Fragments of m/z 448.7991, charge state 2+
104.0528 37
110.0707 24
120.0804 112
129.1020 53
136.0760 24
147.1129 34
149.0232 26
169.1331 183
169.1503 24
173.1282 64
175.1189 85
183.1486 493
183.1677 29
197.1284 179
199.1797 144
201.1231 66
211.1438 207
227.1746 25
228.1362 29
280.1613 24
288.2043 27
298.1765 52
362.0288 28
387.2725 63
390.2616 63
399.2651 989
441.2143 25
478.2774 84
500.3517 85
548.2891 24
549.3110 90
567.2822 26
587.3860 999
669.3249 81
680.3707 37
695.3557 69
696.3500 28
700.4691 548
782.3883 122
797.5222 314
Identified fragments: 169.1331 = a2, 173.1282 = int IS-CO, 175.1189 = y1, 183.1486 = int PI-CO, 197.1284 = b2, 201.1231 = int IS, 211.1438 = int PI, 288.2043 = y2, 298.1765 = int PIS, 387.2725 = y3, 390.2616 = y7-H2O++, 399.2651 = y7++, 500.3517 = y4, 587.3860 = y5, 700.4691 = y6, 797.5222 = y7
ID: VPISLVLR
Reliability: 99%
PTMs: none
Chemical formula: C42H77N11O10
Mass error: -2.1 ppm
Share of listed intensity explained: 79%
Cleavages seen: 7 of 7
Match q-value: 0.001
Order not shown by the fragments: none

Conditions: Source species: Cricetulus griseus. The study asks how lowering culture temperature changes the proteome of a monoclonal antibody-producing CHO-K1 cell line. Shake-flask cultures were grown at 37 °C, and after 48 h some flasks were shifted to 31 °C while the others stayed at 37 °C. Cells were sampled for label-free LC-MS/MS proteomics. Proteins were cut into peptides with trypsin. For these measurements the instrument was Orbitrap Eclipse and fragmentation was done by HCD.